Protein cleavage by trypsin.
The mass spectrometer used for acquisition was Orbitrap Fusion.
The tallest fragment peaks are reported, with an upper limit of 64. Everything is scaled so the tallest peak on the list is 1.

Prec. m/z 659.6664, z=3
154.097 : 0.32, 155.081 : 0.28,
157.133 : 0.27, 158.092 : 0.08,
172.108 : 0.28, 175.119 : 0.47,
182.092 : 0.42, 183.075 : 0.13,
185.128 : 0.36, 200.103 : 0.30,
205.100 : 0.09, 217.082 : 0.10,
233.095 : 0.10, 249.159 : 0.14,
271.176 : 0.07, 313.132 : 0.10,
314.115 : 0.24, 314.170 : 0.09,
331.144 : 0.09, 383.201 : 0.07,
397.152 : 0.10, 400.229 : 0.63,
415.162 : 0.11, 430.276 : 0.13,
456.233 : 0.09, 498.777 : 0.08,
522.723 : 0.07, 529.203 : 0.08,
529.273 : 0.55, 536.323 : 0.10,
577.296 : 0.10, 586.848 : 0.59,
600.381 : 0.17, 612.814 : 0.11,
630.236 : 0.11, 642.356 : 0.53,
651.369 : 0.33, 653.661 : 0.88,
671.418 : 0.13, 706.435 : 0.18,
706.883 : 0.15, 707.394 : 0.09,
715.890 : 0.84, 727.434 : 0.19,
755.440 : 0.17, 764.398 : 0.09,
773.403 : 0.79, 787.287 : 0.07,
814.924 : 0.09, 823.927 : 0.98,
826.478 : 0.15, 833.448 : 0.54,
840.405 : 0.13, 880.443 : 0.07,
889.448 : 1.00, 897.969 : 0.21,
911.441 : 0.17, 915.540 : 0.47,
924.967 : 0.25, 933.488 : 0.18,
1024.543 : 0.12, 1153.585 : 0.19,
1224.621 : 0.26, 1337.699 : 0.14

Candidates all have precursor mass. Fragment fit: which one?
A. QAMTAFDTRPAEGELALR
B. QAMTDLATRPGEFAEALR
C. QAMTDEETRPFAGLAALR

C
Count the b and y ions that match: 7 for A, 8 for B and 15 for C.

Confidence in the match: 0.99
Identified fragments: 157.133 is LA-CO internal; 158.092 is y1-NH3; 172.108 is a2; 175.119 is y1; 182.092 is b2-H2O; 183.075 is b2-NH3; 185.128 is LA internal; 200.103 is b2; 205.100 is MT-CO internal; 217.082 is TD internal; 233.095 is MT internal; 271.176 is y2-NH3; 313.132 is b3-H2O; 314.115 is b3-NH3; 331.144 is b3; 415.162 is b4-NH3; 430.276 is y4; 522.723 is b9-H2O(2+); 529.203 is b5-H2O; 536.323 is y10(2+); 586.848 is y11(2+); 600.381 is y6; 651.369 is y12(2+); 653.661 is precursor-H2O(3+); 671.418 is y7; 706.883 is y13-H2O(2+); 715.890 is y13(2+); 764.398 is y14-H2O(2+); 773.403 is y14(2+); 787.287 is b7-H2O; 814.924 is y15-H2O(2+); 823.927 is y15(2+); 880.443 is y16-H2O(2+); 889.448 is y16(2+); 915.540 is y9; 924.967 is y17(2+)